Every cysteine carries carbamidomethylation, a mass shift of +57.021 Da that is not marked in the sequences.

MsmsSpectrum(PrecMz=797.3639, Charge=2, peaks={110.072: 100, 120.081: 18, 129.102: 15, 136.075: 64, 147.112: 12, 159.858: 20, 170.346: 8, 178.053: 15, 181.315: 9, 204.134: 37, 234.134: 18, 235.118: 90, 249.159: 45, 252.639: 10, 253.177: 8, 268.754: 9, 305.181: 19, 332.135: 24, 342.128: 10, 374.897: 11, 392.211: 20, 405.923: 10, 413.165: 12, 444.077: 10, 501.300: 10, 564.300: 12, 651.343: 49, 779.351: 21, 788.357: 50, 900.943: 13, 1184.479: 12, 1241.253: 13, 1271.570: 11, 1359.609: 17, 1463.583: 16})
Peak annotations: y1 +K at 147.112, y2 +G at 204.134, y3 +T at 305.181, y4 +S at 392.211, y6 +TA at 564.300, y13 at 1359.609, b2 +HP at 235.118, y1-H2O at 129.102, b3-H2O at 332.135, precursor-H2O(2+) at 788.357, internal-PDE at 342.128, internal-PDEA at 413.165, immonium H at 110.072, immonium F at 120.081
Interpretation: HPDEAAFFDTASTGK
Assignment confidence: high, 90%
Modified residues: none; Mass error: +1.6 ppm; Cleavages seen: 6 of 14; Species: Homo sapiens; Residues the ladder does not order: H1-P2, D3-D9, T10-A11

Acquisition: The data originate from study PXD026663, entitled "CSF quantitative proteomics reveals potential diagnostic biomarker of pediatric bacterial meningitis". Sample: Homo sapiens. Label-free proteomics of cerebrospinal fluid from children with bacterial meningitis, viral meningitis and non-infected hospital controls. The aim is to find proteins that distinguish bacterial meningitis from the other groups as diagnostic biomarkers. The enzyme used for digestion was trypsin. Mass spectrometer: Q Exactive. Where isotope peaks gave a fragment's charge, it was converted to its singly charged m/z.